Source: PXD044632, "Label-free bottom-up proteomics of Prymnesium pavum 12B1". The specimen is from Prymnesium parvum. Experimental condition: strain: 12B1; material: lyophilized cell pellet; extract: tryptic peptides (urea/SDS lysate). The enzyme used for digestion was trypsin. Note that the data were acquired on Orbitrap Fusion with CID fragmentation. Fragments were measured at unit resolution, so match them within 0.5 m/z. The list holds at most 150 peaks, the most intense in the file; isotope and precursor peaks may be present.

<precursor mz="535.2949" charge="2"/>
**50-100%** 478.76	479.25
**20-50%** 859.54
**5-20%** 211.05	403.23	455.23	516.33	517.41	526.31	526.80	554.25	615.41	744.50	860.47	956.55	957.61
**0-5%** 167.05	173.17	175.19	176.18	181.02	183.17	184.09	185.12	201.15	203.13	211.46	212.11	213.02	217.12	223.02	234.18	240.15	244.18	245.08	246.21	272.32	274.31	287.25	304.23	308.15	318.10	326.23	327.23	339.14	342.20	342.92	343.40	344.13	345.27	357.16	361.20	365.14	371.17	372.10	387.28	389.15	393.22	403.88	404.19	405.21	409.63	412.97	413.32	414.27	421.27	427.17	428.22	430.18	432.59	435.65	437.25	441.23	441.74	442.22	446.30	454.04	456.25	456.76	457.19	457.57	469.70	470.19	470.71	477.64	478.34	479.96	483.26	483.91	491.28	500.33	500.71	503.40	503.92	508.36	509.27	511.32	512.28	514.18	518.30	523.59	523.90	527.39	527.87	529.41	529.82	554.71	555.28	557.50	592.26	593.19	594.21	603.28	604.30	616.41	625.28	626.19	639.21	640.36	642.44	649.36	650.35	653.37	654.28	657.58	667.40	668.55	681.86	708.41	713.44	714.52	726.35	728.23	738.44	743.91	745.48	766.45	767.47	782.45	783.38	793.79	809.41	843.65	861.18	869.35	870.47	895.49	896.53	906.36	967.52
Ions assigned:
- y1 +R, 175.19
- y2 +E, 304.23
- y3 +V, 403.23
- y4 +L, 516.33
- y5 +V, 615.41
- y6 +E, 744.50
- y7 +D, 859.54
- y8 +P, 956.55
- y8^2, 478.76
- b2 +IP, 211.05
- b3 +D, 326.23
- b4 +E, 455.23
- b5 +V, 554.25
- b6 +L, 667.40
- b8 +VE, 895.49
- b6-17, 650.35
- a2, 183.17
- b4 iso1, 456.25
- y4 iso1, 517.41
- y5 iso1, 616.41
- b6 iso1, 668.55
- y7 iso1, 860.47
- b8 iso1, 896.53
- y8 iso1, 957.61
Assignment: IPDEVLVER [99%]
Modifications: none | Elemental formula: C47H80N12O16 | Error: -5.9 ppm | Explained intensity: 62% | Bonds covered: 8 of 8 | From protein: Adenylate kinase active site lid domain-containing protein (AB1Y20_012175, A0AB34IQF8) | Measured neutral mass: 1068.575 Da